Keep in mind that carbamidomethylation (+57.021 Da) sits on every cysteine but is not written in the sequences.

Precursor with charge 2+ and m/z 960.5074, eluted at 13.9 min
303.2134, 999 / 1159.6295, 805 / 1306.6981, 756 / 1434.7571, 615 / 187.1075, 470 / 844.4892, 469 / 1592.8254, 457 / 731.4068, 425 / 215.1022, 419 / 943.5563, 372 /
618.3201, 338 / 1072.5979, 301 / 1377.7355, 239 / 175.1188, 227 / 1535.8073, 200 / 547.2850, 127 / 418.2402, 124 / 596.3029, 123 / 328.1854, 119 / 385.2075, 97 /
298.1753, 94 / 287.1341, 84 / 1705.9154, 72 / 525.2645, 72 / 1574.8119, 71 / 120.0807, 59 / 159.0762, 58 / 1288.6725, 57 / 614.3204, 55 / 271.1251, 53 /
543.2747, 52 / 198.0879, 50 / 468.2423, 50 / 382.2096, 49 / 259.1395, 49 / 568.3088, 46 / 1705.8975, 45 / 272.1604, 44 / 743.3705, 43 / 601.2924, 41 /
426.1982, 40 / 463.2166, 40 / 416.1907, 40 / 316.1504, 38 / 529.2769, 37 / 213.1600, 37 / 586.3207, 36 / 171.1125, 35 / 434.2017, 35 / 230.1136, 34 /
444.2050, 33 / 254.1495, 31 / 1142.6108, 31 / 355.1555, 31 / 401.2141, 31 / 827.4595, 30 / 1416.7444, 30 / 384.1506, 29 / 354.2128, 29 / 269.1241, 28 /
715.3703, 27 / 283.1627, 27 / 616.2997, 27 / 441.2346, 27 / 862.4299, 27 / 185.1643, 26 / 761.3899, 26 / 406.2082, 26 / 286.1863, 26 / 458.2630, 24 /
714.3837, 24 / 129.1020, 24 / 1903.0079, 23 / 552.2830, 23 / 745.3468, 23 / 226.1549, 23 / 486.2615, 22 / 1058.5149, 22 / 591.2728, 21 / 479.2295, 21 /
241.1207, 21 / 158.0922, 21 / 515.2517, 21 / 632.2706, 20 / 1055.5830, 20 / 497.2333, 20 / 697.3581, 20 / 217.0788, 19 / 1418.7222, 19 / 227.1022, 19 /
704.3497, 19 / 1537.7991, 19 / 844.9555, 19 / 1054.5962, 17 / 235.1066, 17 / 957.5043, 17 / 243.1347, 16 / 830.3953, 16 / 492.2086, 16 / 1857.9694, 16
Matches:
#1 DVLGTGAFSEVILAEDKR	99%
Theoretical neutral mass: 1919.0000 Da | Precursor mass error: +0.1 ppm | Bonds covered: 16 of 17 | Precursor neutral mass: 1919.000 Da
Fragment assignments:
y_1: 175.1188
y_2: 303.2134
y_3: 418.2402
y_4: 547.2850
y_5: 618.3201
y_6: 731.4068
y_7: 844.4892
y_8: 943.5563
y_9: 1072.5979
y_10: 1159.6295
y_11: 1306.6981
y_12: 1377.7355
y_13: 1434.7571
y_14: 1535.8073
y_15: 1592.8254
y_16: 1705.9154
b_2: 215.1022
b_3: 328.1854
b_4: 385.2075
b_6: 543.2747
y_1-NH3: 158.0922
y_2-NH3: 286.1863
y_3-NH3: 401.2141
y_4-H2O: 529.2769
y_5-NH3: 601.2924
y_6-NH3: 714.3837
y_7-NH3: 827.4595
y_9-H2O: 1054.5962
y_10-NH3: 1142.6108
y_13-H2O: 1416.7444
y_15-H2O: 1574.8119
b_5-H2O: 468.2423
b_6-H2O: 525.2645
b_7-H2O: 596.3029
b_8-H2O: 743.3705
b_9-H2O: 830.3953
b_11-H2O: 1058.5149
a_2: 187.1075
internal GT: 159.0762
internal LG: 171.1125
internal VL-CO: 185.1643
internal VL: 213.1600
internal TGA: 230.1136
internal FS: 235.1066
internal LGT-H2O: 254.1495
internal LGT: 272.1604
internal GTGA: 287.1341
internal SEV: 316.1504
internal AEDK: 444.2050
internal FSEV: 463.2166
Imm-F: 120.0807

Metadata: Peptides were generated by digestion with trypsin. Analysis was carried out on Orbitrap Fusion Lumos.